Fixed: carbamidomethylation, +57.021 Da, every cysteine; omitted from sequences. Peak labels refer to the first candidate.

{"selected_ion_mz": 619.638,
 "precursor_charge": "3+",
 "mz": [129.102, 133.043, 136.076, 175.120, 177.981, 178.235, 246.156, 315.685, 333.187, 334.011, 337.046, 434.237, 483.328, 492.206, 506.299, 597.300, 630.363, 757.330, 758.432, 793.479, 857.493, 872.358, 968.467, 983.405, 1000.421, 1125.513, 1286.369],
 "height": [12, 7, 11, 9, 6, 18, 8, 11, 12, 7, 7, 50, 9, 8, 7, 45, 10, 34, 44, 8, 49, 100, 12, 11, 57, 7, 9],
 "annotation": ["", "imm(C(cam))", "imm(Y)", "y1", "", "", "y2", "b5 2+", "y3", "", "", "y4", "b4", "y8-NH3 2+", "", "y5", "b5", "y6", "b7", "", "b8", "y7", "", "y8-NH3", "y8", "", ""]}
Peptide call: KLLQM[Oxidation]AGVQDCYTSAR (0.99)
Matched intensity: 84% | Neutral mass: 1855.892 Da

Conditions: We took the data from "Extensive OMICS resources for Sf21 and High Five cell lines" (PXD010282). Organisms in this study: Spodoptera frugiperda and Trichoplusia ni. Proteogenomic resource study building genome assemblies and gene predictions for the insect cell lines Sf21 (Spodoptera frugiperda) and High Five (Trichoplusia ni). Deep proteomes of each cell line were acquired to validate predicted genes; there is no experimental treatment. The proteins had been digested by trypsin. Fragment m/z values are singly charged equivalents where a charge could be assigned, and as recorded otherwise.